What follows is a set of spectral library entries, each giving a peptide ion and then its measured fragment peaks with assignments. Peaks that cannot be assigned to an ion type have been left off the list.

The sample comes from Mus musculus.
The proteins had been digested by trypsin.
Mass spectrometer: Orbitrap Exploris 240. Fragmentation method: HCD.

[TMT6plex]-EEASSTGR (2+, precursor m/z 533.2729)
mz:112.087 int:34.3 = immonium R-NH3
mz:158.092 int:69.1 = y1-NH3
mz:159.076 int:9.2 = int(AS)
mz:175.119 int:100.0 = y1
mz:215.114 int:38.5 = y2-NH3
mz:230.169 int:43.9 = intact tag
mz:232.140 int:10.8 = y2
mz:316.161 int:24.2 = y3-NH3
mz:331.217 int:20.2 = a1
mz:333.188 int:12.3 = y3
mz:359.213 int:34.0 = b1
mz:403.193 int:7.4 = y4-NH3
mz:420.219 int:11.4 = y4
mz:460.262 int:16.0 = a2
mz:488.256 int:57.3 = b2
mz:490.224 int:6.7 = y5-NH3
mz:507.252 int:17.5 = y5
mz:524.267 int:42.9 = precursor-H2O^2+
mz:531.297 int:7.7 = a3
mz:559.294 int:57.8 = b3
mz:578.289 int:70.2 = y6
mz:618.330 int:18.0 = a4
mz:628.320 int:15.0 = b4-H2O
mz:646.326 int:65.8 = b4
mz:689.320 int:11.8 = y7-H2O
mz:705.363 int:15.6 = a5
mz:707.331 int:67.4 = y7
mz:715.348 int:39.0 = b5-H2O
mz:733.357 int:70.0 = b5
mz:806.410 int:19.3 = a6
mz:816.397 int:17.4 = b6-H2O
mz:834.406 int:28.2 = b6
mz:891.435 int:23.6 = b7
Match probability: 99%

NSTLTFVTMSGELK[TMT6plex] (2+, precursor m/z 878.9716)
mz:120.081 int:18.5 = immonium F
mz:174.087 int:7.7 = a2
mz:184.071 int:4.5 = b2-H2O
mz:187.144 int:9.3 = int(TL-CO)
mz:197.128 int:6.7 = int(TL-H2O)
mz:201.123 int:5.1 = int(VT)
mz:202.082 int:37.8 = b2
mz:215.139 int:14.5 = int(TL)
mz:219.149 int:5.2 = int(FV-CO)
mz:221.128 int:9.9 = int(TF-CO)
mz:230.170 int:62.3 = intact tag
mz:231.113 int:4.3 = int(TF-H2O)
mz:247.144 int:4.2 = int(FV)
mz:249.123 int:13.5 = int(TF)
mz:285.119 int:64.3 = b3-H2O
mz:298.176 int:13.4 = int(TLT-H2O)
mz:303.130 int:14.7 = b3
mz:316.186 int:6.0 = int(TLT)
mz:330.181 int:4.2 = int(TFV-H2O)
mz:348.192 int:6.1 = int(TFV)
mz:376.275 int:75.2 = y1
mz:398.203 int:16.0 = b4-H2O
mz:489.359 int:52.1 = y2
mz:499.250 int:11.6 = b5-H2O
mz:517.261 int:5.3 = b5
mz:618.402 int:15.8 = y3
mz:646.319 int:4.9 = b6-H2O
mz:675.423 int:55.1 = y4
mz:762.455 int:81.6 = y5
mz:893.495 int:51.4 = y6
mz:976.533 int:7.0 = y7-H2O
mz:994.543 int:100.0 = y7
mz:1075.600 int:4.9 = y8-H2O
mz:1093.611 int:48.9 = y8
mz:1240.680 int:26.3 = y9
mz:1341.728 int:20.6 = y10
Match probability: 99%

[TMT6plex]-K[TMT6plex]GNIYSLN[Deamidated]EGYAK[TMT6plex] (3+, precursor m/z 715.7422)
mz:136.075 int:27.4 = immonium Y
mz:230.170 int:100.0 = intact tag
mz:376.275 int:59.3 = y1
mz:379.749 int:44.9 = b3^2+
mz:436.291 int:30.1 = b4^2+
mz:447.312 int:43.2 = y2
mz:517.823 int:59.3 = b5^2+
mz:552.334 int:20.1 = b6-H2O^2+
mz:561.340 int:65.7 = b6^2+
mz:587.427 int:22.0 = b1
mz:667.397 int:54.2 = y4
mz:675.395 int:45.6 = b8^2+
mz:796.439 int:44.5 = y5
mz:911.466 int:44.9 = y6
Match probability: 99%